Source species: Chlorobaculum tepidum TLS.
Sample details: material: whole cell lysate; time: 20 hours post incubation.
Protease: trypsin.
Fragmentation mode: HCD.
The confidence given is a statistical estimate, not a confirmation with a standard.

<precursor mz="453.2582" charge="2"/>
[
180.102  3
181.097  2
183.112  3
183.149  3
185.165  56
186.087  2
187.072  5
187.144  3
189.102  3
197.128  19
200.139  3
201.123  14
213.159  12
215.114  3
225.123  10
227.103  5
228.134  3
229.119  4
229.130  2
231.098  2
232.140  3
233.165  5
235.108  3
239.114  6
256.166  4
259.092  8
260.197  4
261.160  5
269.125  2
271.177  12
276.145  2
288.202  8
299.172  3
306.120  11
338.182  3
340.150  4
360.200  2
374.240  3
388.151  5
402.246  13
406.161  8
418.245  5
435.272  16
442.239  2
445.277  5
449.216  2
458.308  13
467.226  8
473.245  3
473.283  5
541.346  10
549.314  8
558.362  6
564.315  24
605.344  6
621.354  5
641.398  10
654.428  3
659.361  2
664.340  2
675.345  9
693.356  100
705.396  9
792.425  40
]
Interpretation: IVEEFIR [99%]
Modified residues: none | Molecular formula: C42H68N10O12 | Calculated monoisotopic mass: 904.5018 Da | Precursor error: +0.0 ppm | Share of listed intensity explained: 59% | Backbone bonds with an ion: 5 of 6 | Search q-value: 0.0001 | Protein match: Type III restriction enzyme, res subunit (CT1730, Q8KBQ4) | Residues: 740-746 | Taxon: Chlorobaculum tepidum | Measured neutral mass: 904.502 Da | Residues whose order the peaks leave open: I6-R7
Interpreted peaks: a2 185.17; VE-28 internal 201.12; b2 213.16; VE internal 229.12; EE-28 internal 231.10; FI-28 internal 233.17; EE internal 259.09; FI internal 261.16; y2-17 271.18; y2 288.20; EEF-18 internal 388.15; EEF internal 406.16; y3-17 418.25; y3 435.27; y4 564.32; y5-18 675.35; y5 693.36; y6 792.43